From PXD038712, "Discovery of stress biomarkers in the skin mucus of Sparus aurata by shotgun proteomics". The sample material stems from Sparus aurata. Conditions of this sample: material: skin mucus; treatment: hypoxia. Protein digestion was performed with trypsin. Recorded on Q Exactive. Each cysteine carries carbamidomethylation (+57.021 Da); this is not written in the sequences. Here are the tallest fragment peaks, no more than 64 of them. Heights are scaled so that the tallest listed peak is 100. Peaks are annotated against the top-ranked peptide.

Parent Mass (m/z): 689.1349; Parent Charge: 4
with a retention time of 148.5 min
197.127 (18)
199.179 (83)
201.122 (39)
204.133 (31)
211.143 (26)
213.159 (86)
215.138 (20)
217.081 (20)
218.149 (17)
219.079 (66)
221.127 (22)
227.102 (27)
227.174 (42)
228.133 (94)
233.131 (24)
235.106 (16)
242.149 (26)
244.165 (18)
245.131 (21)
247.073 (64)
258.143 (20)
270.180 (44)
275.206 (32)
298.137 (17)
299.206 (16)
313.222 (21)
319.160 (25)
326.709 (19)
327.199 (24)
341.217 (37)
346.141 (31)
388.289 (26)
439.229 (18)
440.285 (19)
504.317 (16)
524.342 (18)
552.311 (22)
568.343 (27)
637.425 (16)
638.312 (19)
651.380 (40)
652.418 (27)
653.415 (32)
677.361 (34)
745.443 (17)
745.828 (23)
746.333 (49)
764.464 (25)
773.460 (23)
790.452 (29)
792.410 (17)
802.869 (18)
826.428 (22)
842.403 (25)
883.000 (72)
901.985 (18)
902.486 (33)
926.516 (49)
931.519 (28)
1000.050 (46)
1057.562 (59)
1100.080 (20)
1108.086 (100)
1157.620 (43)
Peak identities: 1108.086 (y18(2+)); 228.133 (internal-GAV); 213.159 (b2); 883.000 (y14(2+)); 1057.562 (y17(2+)); 926.516 (y15(2+)); 1000.050 (y16(2+)); 270.180 (b3); 1157.620 (y19(2+)); 341.217 (b4); 902.486 (b9); 275.206 (y2); 931.519 (y7); 388.289 (y3); 242.149 (internal-LGA); 327.199 (internal-GAVV); 313.222 (a4); 440.285 (b5); 745.443 (y6)
Putative peptide: VLGAVVTDFSPLREPLQWLEDIKK [0.99]
PTMs: none | Chemical formula: C128H205N31O36 | Explained intensity: 41% | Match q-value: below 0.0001 | Taxon: Sparus aurata